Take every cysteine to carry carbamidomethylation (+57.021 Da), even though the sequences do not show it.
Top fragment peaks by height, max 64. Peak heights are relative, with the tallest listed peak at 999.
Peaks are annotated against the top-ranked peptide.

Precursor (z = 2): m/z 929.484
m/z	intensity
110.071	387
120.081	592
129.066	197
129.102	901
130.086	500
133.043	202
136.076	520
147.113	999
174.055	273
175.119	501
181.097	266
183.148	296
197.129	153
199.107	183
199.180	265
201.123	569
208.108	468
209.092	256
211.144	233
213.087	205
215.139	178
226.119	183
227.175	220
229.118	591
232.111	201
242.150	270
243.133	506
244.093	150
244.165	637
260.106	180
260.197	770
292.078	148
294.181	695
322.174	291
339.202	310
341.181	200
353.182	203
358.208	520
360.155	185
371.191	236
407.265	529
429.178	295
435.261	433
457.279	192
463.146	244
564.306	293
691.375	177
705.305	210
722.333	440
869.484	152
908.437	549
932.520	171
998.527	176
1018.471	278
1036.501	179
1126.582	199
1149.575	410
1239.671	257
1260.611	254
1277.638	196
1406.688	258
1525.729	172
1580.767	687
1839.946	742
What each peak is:
- y_1 +K, 147.11
- y_2 +I, 260.20
- y_5 +W[+31.9898]ED, 722.33
- y_7 +SV, 908.44
- y_8 +Q, 1036.50
- y_9 +L, 1149.58
- y_10 +Q, 1277.64
- y_11 +E, 1406.69
- b_2 +QP, 226.12
- b_3 +I, 339.20
- y_1-H2O, 129.10
- y_1-NH3, 130.09
- y_5-NH3, 705.31
- y_8-H2O, 1018.47
- y_10-NH3, 1260.61
- b_2-H2O, 208.11
- b_2-NH3, 209.09
- b_3-NH3, 322.17
- b_4-NH3, 435.26
- b_5-NH3, 564.31
- b_6-H2O, 691.38
- b_8-H2O, 932.52
- b_13-H2O, 1580.77
- internal-LEQ-H2O, 353.18
- internal-LEQ, 371.19
- internal-W[+31.9898]ED, 463.15
Rank 1: QPILEQLQSVW[+31.9898]EDIK
Confidence: 0.85
Modifications: dioxidation on W11
Calculated monoisotopic mass: 1856.9520 Da
Intensity explained: 45%
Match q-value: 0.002
Species: Spodoptera frugiperda

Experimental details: Species listed for the study: Spodoptera frugiperda and Trichoplusia ni. Experimental condition: strain: Sf21; material: cells; extract: tryptic peptides, high pH reversed-phase prefractionated; method: MaxQuant Andromeda peak list, HCD FTMS. The peptides result from digestion with trypsin. Note that fragments of known charge are reported as if singly charged.